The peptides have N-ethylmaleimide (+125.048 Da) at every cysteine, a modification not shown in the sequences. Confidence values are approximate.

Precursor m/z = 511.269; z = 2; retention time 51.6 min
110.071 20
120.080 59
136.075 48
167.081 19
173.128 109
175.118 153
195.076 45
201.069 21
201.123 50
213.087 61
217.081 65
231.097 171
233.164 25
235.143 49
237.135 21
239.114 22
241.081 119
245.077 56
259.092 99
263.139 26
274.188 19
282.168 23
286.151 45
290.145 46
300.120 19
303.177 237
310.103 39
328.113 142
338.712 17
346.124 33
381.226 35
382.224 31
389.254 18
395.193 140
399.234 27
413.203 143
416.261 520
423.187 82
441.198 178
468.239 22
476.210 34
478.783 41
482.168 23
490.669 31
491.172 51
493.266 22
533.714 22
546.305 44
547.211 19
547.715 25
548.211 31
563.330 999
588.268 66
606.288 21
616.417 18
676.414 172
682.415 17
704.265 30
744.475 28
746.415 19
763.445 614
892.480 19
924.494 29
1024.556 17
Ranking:
* EESLFLQR, probability 0.99
Chemical formula: C45H72N12O15
Monoisotopic mass: 1020.5240 Da
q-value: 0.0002
Measured neutral mass: 1020.523 Da
Stretches of unproven order: none
Ion assignments: 563.330 = y4 | 763.445 = y6 | 416.261 = y3 | 303.177 = y2 | 441.198 = b4-H2O | 676.414 = y5 | 231.097 = a2 | 175.118 = y1 | 328.113 = b3-H2O | 241.081 = b2-H2O | 173.128 = int(SL-CO) | 259.092 = b2 | 588.268 = b5-H2O | 217.081 = int(ES) | 120.080 = imm F | 201.123 = int(SL) | 286.151 = y2-NH3 | 546.305 = y4-NH3 | 346.124 = b3 | 382.224 = y6++ | 399.234 = y3-NH3 | 282.168 = y4++ | 892.480 = y7 | 746.415 = y6-NH3 | 338.712 = y5++

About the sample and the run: Species in the dataset: Yarrowia lipolytica and Rhodotorula toruloides. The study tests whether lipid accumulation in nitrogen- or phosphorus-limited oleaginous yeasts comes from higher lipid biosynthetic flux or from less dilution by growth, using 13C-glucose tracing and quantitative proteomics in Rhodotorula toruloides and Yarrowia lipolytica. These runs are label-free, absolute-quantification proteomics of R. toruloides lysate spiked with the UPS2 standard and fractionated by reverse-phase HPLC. The sample was digested using trypsin. The data were collected using HCD fragmentation.